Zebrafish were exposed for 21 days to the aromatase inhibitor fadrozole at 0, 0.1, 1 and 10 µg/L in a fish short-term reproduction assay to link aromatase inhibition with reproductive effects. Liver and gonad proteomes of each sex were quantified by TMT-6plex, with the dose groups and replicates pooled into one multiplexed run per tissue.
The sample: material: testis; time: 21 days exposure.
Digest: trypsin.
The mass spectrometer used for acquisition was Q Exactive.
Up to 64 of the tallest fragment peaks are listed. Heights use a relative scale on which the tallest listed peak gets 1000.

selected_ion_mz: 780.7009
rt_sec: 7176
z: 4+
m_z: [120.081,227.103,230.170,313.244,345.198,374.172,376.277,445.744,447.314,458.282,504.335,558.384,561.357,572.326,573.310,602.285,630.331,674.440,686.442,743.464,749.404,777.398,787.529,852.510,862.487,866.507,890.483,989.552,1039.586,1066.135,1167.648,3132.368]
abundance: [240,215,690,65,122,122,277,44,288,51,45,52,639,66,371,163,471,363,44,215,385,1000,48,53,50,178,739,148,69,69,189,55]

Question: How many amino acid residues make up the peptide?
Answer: Length: 23 residues.

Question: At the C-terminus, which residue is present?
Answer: Lysine, i.e. K.

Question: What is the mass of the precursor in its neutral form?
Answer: Neutral mass = 4 × (m/z − 1.00728) = 3118.774 Da.

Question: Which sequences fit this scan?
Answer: (+229.16)-DLDGFLVGGASLK(+229.16)PEFIDIINAK(+229.16) (99%)

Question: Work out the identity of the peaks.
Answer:
120.08: imm(F)
227.10: internal PE
230.17: intact tag
345.20: b1+
374.17: internal PEF
376.28: y1+
447.31: y2+
458.28: b2+
558.38: internal SLK(+229.16)
561.36: y3+
573.31: b3+
602.29: internal PEFID
630.33: b4+
674.44: y4+
749.40: a5+
777.40: b5+
787.53: y5+
862.49: a6+
866.51: b13++
890.48: b6+
989.55: b7+
1066.14: y16++

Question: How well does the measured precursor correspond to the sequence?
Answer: Computed m/z 780.7044, giving -4.5 ppm error.

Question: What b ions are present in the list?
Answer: b1, b2, b3, b4, b5, b6, b7 and b13.

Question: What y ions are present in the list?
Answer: y1, y2, y3, y4, y5 and y16.